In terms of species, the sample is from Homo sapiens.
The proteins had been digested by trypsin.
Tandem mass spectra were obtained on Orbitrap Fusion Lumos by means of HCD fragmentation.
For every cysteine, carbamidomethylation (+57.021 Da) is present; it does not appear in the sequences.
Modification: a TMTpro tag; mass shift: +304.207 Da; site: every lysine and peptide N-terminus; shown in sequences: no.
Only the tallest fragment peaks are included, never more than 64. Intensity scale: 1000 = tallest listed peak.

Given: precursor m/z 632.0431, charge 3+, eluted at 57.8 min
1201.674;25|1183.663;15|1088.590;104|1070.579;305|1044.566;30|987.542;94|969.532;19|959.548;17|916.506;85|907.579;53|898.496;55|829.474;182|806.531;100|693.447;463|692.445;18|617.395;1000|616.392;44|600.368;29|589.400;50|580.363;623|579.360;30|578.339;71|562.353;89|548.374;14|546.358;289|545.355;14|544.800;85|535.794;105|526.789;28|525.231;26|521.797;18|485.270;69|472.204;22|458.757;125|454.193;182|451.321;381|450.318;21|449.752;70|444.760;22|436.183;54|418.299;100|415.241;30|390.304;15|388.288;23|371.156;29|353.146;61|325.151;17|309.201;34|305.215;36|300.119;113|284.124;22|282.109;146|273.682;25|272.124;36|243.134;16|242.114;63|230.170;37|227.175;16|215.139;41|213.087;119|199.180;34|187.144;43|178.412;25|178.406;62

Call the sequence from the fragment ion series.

The precursor, m/z 632.0431 with charge state 3+, has neutral mass 1893.107 Da.

The y series is read from the C-terminus and starts from water plus a proton (19.018):
y1 451.321: +432.303 = K(+304.21)
y2 580.363: +129.042 = E
y3 693.447: +113.084 = L/I
y4 806.531: +113.084 = L/I
y5 907.579: +101.048 = T
Gap between the last y ion and the whole peptide (MH+): 986.54 = unidentified residues

b ladder (N-terminus first), start = proton (1.007):
b1 418.299: +417.292 = L/I with the terminal +304.21
b2 546.358: +128.059 = Q
b3 617.395: +71.037 = A
b5 829.474: +212.079 = a gap (could be D + P, in either order)
b6 916.506: +87.032 = S
b7 987.542: +71.036 = A
b8 1088.590: +101.048 = T
b9 1201.674: +113.084 = L/I
Gap between the last b ion and the whole peptide (MH+, less water): 674.43 = unidentified residues

That gives LQA(212.079 Da)SATLLEK; these steps do not settle the rest. I and L are not distinguished.

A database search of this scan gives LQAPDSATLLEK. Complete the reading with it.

The gap of 212.079 is PD, calculated 212.080.
Its calculated mass is 1893.107 Da, and the precursor gives 1893.107.

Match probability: 0.99
Peaks accounted for:
| m/z | ion |
|---|---|
| 187.144 | internal TL-CO |
| 199.180 | internal LL-CO |
| 213.087 | internal PD |
| 215.139 | internal TL |
| 227.175 | internal LL |
| 243.134 | internal LE |
| 282.109 | internal PDS-H2O |
| 284.124 | internal APD |
| 300.119 | internal PDS |
| 305.215 | intact tag |
| 371.156 | internal APDS |
| 390.304 | a1 |
| 418.299 | b1 |
| 451.321 | y1 |
| 472.204 | internal PDSAT |
| 546.358 | b2 |
| 562.353 | y2-H2O |
| 580.363 | y2 |
| 589.400 | a3 |
| 600.368 | b3-NH3 |
| 617.395 | b3 |
| 693.447 | y3 |
| 806.531 | y4 |
| 829.474 | b5 |
| 898.496 | b6-H2O |
| 907.579 | y5 |
| 916.506 | b6 |
| 959.548 | a7 |
| 969.532 | b7-H2O |
| 987.542 | b7 |
| 1070.579 | b8-H2O |
| 1088.590 | b8 |
| 1183.663 | b9-H2O |
| 1201.674 | b9 |